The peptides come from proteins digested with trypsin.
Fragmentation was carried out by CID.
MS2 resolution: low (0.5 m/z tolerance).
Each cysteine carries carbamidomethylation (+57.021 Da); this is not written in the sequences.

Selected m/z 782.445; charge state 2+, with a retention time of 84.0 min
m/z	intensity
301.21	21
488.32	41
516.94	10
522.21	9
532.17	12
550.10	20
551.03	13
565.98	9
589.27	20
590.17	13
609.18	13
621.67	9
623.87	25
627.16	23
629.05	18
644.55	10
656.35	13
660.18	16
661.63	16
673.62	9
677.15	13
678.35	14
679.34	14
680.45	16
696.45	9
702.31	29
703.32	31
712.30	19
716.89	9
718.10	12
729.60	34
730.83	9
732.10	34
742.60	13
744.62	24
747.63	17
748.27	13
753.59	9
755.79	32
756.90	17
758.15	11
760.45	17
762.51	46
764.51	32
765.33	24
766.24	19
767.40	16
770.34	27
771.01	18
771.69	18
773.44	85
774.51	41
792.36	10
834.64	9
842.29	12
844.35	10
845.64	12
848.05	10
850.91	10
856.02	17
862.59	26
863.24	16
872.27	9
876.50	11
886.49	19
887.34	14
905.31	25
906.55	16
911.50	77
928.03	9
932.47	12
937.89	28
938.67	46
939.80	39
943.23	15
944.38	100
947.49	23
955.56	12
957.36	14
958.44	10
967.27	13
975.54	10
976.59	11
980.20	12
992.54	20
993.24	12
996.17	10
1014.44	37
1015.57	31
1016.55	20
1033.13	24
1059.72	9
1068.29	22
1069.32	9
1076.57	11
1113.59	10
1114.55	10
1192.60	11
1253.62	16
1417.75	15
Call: MATFVGAIAITDLIK [99%]
PTMs: none
Molecular formula: C72H122N16O20S
Calculated mass: 1562.8742 Da
Precursor neutral mass: 1562.875 Da
Explained peaks: y4 488.32 | y10 1014.44 | y6 702.31 | b9 862.59 | y5 or b6-H2O 589.27 | b5 550.10 | y8 886.49 | b14 1417.75 | b7 678.35 | y8 M+1 887.34 | b5-H2O 532.17 | b11 1076.57 | b10 975.54 | b9-H2O 844.35 | y11 1113.59 | a5 522.21